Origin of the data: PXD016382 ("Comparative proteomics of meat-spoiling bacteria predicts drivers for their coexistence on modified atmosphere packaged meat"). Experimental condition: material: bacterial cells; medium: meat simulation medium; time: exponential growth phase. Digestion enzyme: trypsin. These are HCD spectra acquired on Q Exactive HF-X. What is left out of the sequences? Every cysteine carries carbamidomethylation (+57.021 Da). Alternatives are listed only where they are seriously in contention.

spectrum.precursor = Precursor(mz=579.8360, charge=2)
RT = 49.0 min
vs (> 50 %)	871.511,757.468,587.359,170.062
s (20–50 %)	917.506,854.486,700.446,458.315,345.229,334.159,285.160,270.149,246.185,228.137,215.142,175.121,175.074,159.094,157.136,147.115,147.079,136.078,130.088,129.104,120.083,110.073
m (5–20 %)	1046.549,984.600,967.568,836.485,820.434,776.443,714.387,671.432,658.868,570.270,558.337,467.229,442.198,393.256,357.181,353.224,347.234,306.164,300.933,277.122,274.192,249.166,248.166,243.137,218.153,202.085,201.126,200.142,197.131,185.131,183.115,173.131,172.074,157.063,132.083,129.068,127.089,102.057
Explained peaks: 175.12: y1, 274.19: y2, 345.23: y3, 458.32: y4, 587.36: y5, 700.45: y6, 757.47: y7, 871.51: y8, 984.60: y9, 175.07: b2, 854.49: y8-NH3, 967.57: y9-NH3, 157.06: b2-H2O, 270.15: b3-H2O, 442.20: b5-NH3, 147.08: a2, 285.16: internal LNG, 102.06: imm(E)
Matches:
* SSLNGLELAVR [99%]
Formula: C49H87N15O17
Error: +14.7 ppm
Cleavages seen: 9 of 10
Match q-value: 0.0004
Observed mass: 1157.657 Da
Stretches of unproven order: none